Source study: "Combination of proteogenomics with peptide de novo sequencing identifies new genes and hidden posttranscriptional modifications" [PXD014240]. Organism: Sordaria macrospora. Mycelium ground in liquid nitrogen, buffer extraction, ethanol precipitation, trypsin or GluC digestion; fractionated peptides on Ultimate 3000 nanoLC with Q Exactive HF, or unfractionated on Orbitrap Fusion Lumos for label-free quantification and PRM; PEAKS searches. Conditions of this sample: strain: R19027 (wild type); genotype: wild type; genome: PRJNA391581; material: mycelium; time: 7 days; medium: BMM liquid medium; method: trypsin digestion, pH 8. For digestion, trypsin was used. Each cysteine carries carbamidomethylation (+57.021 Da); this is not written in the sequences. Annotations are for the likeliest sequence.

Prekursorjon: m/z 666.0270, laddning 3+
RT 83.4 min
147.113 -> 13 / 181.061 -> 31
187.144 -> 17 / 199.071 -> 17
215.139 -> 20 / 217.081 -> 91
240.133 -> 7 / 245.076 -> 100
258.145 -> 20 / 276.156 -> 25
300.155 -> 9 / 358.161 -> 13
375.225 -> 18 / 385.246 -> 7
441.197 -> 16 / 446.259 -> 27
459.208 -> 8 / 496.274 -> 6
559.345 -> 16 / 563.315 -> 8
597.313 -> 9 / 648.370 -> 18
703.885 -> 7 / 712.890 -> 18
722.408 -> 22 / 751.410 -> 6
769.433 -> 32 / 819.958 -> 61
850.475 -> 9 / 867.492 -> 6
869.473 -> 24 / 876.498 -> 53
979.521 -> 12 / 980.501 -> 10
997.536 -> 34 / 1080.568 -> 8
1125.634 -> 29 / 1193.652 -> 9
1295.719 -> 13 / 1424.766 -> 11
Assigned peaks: 147.11 (y1 +K); 276.16 (y2 +E); 375.23 (y3 +V); 446.26 (y4 +A); 559.35 (y5 +I); 722.41 (y6 +Y); 869.47 (y7 +F); 997.54 (y8 +Q); 1125.63 (y9 +K); 563.32 (y9²⁺); 1295.72 (y11 +GI); 648.37 (y11²⁺); 1424.77 (y12 +E); 712.89 (y12²⁺); 769.43 (y13²⁺ +L); 819.96 (y14²⁺ +T); 876.50 (y15²⁺ +L); 245.08 (b2 +DE); 358.16 (b3 +L); 459.21 (b4 +T); 258.15 (y2-H2O); 979.52 (y8-H2O); 980.50 (y8-NH3); 703.89 (y12-H2O²⁺); 867.49 (y15-H2O²⁺); 441.20 (b4-H2O); 217.08 (a2); 187.14 (int(LT-CO)); 215.14 (int(LT)); 300.16 (int(LEG))
ID: DELTLEGIKQFYIAVEK, probability 0.98
Modifications: none
Calculated monoisotopic mass: 1995.0565 Da
Precursor mass error: +1.4 ppm
Bonds covered: 14 of 16
Protein match: ATP-dependent RNA helicase eIF4A (SMACR_00367, A0A8S8ZRD4)
Observed mass: 1995.059 Da